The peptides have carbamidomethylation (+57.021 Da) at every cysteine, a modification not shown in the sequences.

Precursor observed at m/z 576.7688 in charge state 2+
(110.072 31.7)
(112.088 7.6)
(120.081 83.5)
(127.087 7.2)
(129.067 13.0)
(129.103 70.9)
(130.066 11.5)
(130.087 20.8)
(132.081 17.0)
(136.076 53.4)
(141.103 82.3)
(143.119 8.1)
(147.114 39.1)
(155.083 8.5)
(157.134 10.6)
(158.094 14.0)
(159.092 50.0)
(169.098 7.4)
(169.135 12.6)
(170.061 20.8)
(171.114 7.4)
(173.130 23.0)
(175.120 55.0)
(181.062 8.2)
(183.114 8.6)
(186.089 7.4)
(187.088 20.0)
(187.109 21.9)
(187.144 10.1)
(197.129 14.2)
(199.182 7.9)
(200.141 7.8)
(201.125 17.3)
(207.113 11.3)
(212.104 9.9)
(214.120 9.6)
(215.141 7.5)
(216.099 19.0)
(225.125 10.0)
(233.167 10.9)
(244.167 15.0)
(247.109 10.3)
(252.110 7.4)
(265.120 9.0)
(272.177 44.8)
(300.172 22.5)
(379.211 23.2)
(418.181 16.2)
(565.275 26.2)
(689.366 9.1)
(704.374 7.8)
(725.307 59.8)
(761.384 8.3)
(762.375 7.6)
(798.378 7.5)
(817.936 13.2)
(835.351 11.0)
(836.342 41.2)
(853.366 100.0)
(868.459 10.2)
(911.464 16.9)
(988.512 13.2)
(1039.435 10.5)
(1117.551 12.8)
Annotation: imm. R-NH3 112.088, imm. F 120.081, y1-NH3 158.094, imm. W 159.092, y1 175.120, a2 272.177, b2 300.172, y3 379.211, y7-H2O++ 418.181, y5 565.275, y6 725.307, y7-H2O 835.351, y7-NH3 836.342, y7 853.366
Assignment: LWQCGEGFR
How sure: 0.99
Modifications: only the fixed ones | Monoisotopic mass: 1151.5182 Da | Share of listed intensity explained: 41% | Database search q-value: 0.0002 | Species: Homo sapiens | Measured neutral mass: 1151.523 Da | Residues whose order the peaks leave open: L1-W2, G5-E6, G7-F8

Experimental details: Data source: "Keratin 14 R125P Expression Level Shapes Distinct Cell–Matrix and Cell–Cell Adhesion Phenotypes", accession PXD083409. The sample was obtained from Homo sapiens. Sample details: material: integrin adhesion complexes from keratinocytes; time: 72 h culture; extract: DTBP-crosslinked integrin adhesion complex isolation, in-gel trypsin digestion. Digestion protease: trypsin. The instrument was Q Exactive HF.